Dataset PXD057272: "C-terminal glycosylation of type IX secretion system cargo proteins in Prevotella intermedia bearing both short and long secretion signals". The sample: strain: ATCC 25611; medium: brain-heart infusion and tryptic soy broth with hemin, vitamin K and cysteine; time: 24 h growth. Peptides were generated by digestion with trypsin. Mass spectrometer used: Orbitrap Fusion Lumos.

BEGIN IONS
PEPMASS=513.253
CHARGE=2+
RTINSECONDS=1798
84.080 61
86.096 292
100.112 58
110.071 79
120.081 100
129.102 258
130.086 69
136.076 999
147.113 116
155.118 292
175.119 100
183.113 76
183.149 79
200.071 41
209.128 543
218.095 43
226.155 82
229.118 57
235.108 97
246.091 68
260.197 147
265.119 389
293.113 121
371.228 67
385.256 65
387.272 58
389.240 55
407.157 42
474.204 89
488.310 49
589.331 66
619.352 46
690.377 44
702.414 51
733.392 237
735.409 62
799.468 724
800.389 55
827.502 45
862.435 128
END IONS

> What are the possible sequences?
* YENMVEIK (0.99)

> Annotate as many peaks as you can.
84.08 Imm-K-NH3
86.10 Imm-L/I
129.10 y1-H2O
130.09 y1-NH3
136.08 Imm-Y
147.11 y1
218.10 int. NM-CO
229.12 int. VE
246.09 int. NM
260.20 y2
265.12 a2
293.11 b2
371.23 y3-H2O
389.24 y3
407.16 b3
474.20 int. ENMV
488.31 y4
619.35 y5
733.39 y6
862.44 y7

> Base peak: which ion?
The ion Imm-Y accounts for m/z 136.076: the immonium ion of tyrosine.

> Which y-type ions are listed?
y1, y2, y3, y4, y5, y6 and y7.

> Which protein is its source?
Polysaccharide biosynthesis/export protein (PIOMA14_I_0091, A0A0S3UGE9), residues 444 to 451 (other genes whose proteins hold it: 12).